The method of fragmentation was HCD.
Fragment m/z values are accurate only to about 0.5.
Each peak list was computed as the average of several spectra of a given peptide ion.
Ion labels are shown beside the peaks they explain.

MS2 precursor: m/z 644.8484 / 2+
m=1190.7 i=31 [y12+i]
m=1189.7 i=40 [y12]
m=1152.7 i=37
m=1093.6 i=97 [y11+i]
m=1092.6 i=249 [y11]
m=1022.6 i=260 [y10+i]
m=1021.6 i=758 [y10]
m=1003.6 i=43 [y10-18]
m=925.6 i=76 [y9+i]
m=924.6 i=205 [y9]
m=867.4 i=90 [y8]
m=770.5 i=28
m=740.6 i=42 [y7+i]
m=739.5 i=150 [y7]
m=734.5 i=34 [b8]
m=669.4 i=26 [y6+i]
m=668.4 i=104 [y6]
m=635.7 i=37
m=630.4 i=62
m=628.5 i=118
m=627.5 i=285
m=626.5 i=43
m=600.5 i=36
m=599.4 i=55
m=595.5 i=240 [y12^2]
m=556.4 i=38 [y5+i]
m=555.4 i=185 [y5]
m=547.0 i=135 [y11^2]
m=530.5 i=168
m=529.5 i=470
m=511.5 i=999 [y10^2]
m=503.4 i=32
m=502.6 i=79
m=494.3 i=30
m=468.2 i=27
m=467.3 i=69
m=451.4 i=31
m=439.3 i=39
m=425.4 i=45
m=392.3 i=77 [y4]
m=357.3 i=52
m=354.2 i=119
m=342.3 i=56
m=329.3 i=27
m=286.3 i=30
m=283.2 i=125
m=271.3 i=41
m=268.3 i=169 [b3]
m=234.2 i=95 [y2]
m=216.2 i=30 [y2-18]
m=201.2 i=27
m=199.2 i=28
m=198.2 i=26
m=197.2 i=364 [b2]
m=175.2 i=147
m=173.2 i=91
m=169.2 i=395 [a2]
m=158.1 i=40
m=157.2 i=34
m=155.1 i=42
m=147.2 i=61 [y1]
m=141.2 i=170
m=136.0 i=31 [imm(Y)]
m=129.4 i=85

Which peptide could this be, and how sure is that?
{"VPAPGQAIYSASK": "99%"}

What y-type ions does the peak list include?
y1, y2, y4, y5, y6, y7, y8, y9, y10, y11 and y12.

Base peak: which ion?
m/z: 511.5 | Ion: y10^2 | Description: the last 10 residues (PGQAIYSASK), charge 2+